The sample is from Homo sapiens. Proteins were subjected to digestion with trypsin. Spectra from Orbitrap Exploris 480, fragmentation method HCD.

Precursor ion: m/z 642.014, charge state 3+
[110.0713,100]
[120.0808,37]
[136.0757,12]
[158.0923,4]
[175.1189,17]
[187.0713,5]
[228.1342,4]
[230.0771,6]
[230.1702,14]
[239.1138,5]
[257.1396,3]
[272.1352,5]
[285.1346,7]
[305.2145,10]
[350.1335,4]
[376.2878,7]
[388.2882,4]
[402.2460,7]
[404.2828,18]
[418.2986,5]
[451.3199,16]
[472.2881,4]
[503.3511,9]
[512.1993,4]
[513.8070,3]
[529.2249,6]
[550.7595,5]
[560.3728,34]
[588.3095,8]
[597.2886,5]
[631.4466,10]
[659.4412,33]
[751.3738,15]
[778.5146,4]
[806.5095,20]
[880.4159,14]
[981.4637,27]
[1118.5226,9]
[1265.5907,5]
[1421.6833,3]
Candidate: [TMTpro]-VVGVFHTEYGELNR
Confidence: 99%
Monoisotopic mass: 1923.0175 Da
Explained intensity: 88%
From protein: Protein NipSnap homolog 3B (NIPSNAP3B, Q9BS92)
Order not shown by the fragments: G10-E11, L12-N13
Labelled peaks: 175.1189: y(1) | 402.2460: y(3) | 588.3095: y(5) | 751.3738: y(6) | 880.4159: y(7) | 981.4637: y(8) | 1118.5226: y(9) | 1265.5907: y(10) | 1421.6833: y(12) | 404.2828: b(1) | 503.3511: b(2) | 560.3728: b(3) | 659.4412: b(4) | 806.5095: b(5) | 472.2881: b(6)^2 | 158.0923: y(1)-NH3 | 272.1352: y(2)-NH3 | 257.1396: y(4)-H2O^2 | 550.7595: y(9)-H2O^2 | 513.8070: b(7)-H2O^2 | 376.2878: a(1) | 631.4466: a(4) | 778.5146: a(5) | 187.0713: internal GE | 228.1342: internal LN | 239.1138: internal HT | 285.1346: internal FH | 350.1335: internal EYG | 110.0713: imm. H | 120.0808: imm. F | 136.0757: imm. Y | 305.2145: whole tag